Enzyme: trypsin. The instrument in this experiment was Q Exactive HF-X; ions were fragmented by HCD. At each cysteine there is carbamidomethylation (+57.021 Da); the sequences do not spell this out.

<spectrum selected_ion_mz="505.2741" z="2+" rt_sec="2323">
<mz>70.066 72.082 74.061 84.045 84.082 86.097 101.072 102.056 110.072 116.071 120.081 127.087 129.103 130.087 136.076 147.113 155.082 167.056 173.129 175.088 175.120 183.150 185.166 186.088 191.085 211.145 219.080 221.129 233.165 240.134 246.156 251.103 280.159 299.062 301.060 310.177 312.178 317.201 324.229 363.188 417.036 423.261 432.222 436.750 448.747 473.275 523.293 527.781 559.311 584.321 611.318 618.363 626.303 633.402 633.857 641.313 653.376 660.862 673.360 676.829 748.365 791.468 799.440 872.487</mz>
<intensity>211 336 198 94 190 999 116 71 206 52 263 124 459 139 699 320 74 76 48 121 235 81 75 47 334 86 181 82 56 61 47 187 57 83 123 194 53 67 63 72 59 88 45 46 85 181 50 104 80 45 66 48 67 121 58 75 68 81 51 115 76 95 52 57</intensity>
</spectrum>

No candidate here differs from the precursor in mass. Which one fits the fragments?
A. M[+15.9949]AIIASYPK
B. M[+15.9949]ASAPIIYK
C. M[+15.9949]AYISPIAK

Answer: B
b and y ions with a match: 3 for A, 7 for B and 3 for C.

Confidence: firm
Peak identities:
imm(P)	70.066
imm(K-NH3)	84.082
imm(L/I)	86.097
y1-H2O	129.103
y1-NH3	130.087
imm(Y)	136.076
y1	147.113
b2-CH4SO	155.082
a2	191.085
b2	219.080
y2	310.177
y5^2	317.201
int. PII	324.229
y3	423.261
precursor-CH4SO^2	473.275
y5	633.402
y7	791.468
b8-CH4SO	799.440